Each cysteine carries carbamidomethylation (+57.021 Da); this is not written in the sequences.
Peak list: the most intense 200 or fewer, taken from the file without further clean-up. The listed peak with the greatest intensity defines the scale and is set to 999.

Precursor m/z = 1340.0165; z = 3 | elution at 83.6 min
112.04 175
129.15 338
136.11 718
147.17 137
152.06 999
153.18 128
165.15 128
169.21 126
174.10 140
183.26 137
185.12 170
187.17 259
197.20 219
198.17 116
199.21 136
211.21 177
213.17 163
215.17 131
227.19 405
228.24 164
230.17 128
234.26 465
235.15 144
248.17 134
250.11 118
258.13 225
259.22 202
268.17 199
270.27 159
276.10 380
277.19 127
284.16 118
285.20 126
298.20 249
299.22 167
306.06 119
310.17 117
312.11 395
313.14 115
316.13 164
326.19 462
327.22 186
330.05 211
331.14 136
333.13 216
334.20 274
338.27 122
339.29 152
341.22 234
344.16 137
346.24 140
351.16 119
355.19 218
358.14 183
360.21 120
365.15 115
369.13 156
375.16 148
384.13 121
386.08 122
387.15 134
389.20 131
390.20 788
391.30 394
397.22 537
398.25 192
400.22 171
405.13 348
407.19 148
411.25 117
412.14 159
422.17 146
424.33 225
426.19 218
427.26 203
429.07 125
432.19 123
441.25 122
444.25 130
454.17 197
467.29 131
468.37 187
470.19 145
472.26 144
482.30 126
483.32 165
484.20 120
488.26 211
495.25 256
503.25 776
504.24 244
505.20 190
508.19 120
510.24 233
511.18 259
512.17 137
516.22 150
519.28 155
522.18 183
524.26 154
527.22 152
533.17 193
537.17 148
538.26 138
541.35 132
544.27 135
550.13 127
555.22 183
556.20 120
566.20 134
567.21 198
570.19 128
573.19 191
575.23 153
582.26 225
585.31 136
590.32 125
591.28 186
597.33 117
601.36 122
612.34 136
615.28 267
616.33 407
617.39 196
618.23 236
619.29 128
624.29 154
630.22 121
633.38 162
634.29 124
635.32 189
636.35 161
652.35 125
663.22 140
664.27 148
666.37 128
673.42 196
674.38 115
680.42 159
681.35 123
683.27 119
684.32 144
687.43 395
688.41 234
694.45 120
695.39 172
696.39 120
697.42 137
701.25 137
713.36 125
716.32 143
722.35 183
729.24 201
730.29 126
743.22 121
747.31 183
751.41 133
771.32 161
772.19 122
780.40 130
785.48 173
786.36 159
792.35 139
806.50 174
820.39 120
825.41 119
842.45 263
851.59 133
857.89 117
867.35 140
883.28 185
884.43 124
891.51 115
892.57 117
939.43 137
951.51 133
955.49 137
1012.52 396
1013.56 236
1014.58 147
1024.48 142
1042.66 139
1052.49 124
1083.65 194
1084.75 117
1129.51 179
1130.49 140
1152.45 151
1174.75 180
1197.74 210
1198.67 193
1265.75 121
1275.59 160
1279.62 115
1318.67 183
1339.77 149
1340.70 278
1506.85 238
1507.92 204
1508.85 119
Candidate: LTAGEM(ox)QGGCFTISSIGGLGTTHFAPIVN(deam)APEVAILGVSK
Match confidence: 50%
Close rivals: LTAGEM(ox)QGGCFTISSIGGLGTTHFAPIVNAPEVAILGVSK with an M+1 precursor - 20%
Neutral mass: 4017.028 Da
Annotation (top candidate):
y1-H2O 129.15
b2 215.17
y2 234.26
a3 258.13
y3 333.13
y4 390.20
b5-H2O 454.17
b5 472.26
y5 503.25
y5 isotope 504.24
y6 616.33
y6 isotope 617.39
y7 687.43
b7-H2O 729.24
b7 747.31
y10 1012.52
y10 isotope 1013.56
y11 1083.65
y11 isotope 1084.75
y12 1198.67
y27++ 1318.67

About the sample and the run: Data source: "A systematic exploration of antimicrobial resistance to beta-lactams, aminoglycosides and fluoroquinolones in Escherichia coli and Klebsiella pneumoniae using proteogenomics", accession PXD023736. Sample source (organism): Escherichia coli. Sample conditions: material: cell pellet; medium: Mueller-Hinton II broth; time: overnight culture. The peptides come from proteins digested with trypsin. These are HCD spectra acquired on Orbitrap Fusion Lumos. Fragment tolerance: 0.5 m/z.